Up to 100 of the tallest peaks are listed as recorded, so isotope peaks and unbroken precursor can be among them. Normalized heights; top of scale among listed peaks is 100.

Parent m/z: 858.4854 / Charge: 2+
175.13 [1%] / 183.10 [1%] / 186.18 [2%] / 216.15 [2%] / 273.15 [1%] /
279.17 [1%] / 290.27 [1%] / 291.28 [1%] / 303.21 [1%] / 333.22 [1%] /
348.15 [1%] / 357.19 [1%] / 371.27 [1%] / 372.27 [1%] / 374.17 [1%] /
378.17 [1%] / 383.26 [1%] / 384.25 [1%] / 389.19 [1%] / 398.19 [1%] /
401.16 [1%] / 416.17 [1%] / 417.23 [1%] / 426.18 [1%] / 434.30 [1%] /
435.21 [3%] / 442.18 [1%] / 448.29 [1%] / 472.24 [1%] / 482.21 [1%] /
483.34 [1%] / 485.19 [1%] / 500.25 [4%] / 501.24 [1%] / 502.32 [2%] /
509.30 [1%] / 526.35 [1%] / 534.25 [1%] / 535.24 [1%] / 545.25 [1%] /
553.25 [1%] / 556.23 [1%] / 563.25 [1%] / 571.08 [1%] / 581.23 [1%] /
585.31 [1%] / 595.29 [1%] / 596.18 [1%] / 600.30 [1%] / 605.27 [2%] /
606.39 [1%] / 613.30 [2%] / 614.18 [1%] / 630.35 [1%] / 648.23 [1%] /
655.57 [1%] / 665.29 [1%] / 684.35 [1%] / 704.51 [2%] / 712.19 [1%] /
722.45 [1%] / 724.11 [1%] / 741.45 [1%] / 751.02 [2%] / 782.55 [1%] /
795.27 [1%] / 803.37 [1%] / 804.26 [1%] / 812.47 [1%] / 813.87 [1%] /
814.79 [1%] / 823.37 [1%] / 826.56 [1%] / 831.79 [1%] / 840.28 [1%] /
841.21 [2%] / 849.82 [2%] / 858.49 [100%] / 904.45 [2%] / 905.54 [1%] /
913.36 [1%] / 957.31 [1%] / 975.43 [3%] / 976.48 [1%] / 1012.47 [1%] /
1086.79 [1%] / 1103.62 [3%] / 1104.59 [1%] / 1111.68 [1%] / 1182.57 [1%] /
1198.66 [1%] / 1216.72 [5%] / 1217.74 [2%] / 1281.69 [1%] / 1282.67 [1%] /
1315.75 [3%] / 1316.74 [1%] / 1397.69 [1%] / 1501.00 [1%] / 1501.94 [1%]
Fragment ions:
378.17 y4
435.21 y5
534.25 y6
605.27 y7
704.51 y8
803.37 y9
904.45 y10
975.43 y11
1103.62 y12
1216.72 y13
1315.75 y14
722.45 y15++
1501.00 y16
751.02 y16++
216.15 b2
273.15 b3
401.16 b4
500.25 b5
613.30 b6
741.45 b7
812.47 b8
913.36 b9
1012.47 b10
1111.68 b11
1182.57 b12
1281.69 b13
1198.66 y13-H2O
383.26 b4-H2O
482.21 b5-H2O
595.29 b6-H2O
472.24 a5
585.31 a6
849.82 precursor-H2O++
501.24 b5 M+1
535.24 y6 M+1
606.39 y7 M+1
614.18 b6 M+1
804.26 y9 M+1
905.54 y10 M+1
976.48 y11 M+1
1104.59 y12 M+1
1217.74 y13 M+1
1282.67 b13 M+1
1316.74 y14 M+1
1501.94 y16 M+1
Candidate sequences:
1. SQGKVLQATVVAVGSGSK, almost certain, 99%
Elemental formula: C73H130N22O25
Monoisotopic mass: 1714.9577 Da
Intensity explained: 31%
Protein match: 10 kDa heat shock protein, mitochondrial (HSPE1, P61604)
Location: 37-54
Protein's organism: Homo sapiens

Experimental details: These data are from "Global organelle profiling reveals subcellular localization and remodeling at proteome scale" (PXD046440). Organisms in this study: Homo sapiens and Human coronavirus OC43. Digestion was done with trypsin. Measured on Orbitrap Fusion Lumos (HCD). MS2 resolution: low (0.5 m/z tolerance).